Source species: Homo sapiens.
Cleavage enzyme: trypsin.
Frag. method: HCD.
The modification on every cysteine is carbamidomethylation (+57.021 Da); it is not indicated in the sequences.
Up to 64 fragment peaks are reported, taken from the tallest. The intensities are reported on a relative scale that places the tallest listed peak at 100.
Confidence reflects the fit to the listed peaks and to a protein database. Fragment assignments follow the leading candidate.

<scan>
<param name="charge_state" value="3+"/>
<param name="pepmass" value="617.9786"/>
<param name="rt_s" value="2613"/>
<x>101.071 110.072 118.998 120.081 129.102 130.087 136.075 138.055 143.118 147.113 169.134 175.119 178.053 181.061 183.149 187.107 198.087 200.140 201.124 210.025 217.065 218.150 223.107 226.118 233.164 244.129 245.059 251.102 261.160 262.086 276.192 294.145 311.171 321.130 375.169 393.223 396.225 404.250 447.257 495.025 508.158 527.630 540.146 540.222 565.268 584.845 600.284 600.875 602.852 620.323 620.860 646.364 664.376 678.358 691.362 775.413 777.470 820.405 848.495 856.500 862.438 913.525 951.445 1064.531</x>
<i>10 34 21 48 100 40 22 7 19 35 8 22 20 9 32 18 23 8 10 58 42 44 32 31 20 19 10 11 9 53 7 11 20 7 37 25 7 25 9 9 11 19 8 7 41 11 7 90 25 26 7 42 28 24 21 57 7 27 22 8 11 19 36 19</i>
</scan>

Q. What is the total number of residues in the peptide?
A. Peptide length = 17 residues.

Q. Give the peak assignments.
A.
147.11 y1 +K
218.15 y2 +A
404.25 y4 +SV
620.32 y6 +SE
691.36 y7 +A
820.41 y8 +E
951.45 y9 +M
1064.53 y10 +L
262.09 b2 +M[Oxidation]N
375.17 b3 +I
129.10 y1-18
130.09 y1-17
200.14 y2-18
201.12 y2-17
198.09 b2-64
245.06 b2-17
311.17 b3-64

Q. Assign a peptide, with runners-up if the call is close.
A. M[Oxidation]NIGLDKLMEASESVAK (near certain, 99%)

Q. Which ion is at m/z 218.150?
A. m/z 218.150 = y2; the last 2 residues (AK), charge 1+.

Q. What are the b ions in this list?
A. b2 and b3.